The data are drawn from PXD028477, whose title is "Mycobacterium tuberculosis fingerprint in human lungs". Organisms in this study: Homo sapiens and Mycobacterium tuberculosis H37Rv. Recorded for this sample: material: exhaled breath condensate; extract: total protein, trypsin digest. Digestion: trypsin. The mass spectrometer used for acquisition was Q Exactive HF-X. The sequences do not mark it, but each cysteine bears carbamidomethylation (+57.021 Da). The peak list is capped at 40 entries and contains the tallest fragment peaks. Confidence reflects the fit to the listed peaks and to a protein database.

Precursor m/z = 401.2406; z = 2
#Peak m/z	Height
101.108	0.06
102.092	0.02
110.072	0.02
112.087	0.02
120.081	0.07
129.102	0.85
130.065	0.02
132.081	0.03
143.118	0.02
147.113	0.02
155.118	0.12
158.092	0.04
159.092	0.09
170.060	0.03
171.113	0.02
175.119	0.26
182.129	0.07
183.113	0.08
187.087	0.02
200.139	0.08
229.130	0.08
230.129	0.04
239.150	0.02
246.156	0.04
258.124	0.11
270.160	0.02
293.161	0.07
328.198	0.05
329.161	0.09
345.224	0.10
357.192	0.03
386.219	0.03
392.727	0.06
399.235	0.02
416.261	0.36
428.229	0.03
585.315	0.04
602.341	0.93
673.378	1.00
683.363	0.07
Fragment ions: y1 = 175.119 | y2 = 246.156 | y3 = 345.224 | y4 = 416.261 | y5 = 602.341 | y6 = 673.378 | b2 = 200.139 | b3 = 386.219 | b4^2+ = 229.130 | y1-NH3 = 158.092 | y3-NH3 = 328.198 | y4-NH3 = 399.235 | y5-NH3 = 585.315 | y5-NH3^2+ = 293.161 | b2-H2O = 182.129 | b2-NH3 = 183.113 | a1 = 101.108 | parent-NH3^2+ = 392.727 | internal-AV-CO = 143.118 | internal-AV = 171.113 | internal-AW-CO = 230.129 | internal-AW = 258.124 | internal-AWA = 329.161 | internal-WAV = 357.192 | internal-AWAV = 428.229 | imm(R-NH3) = 112.087 | imm(W) = 159.092
Peptide call: KAWAVAR (prob. 99%)
Molecular formula: C37H60N12O8
Calculated monoisotopic mass: 800.4657 Da
Precursor error: +1.2 ppm
Intensity explained: 74%
Bond coverage: 6 of 6
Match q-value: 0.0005
Peptide ends: one end was not made by the enzyme
Order taken from the database: none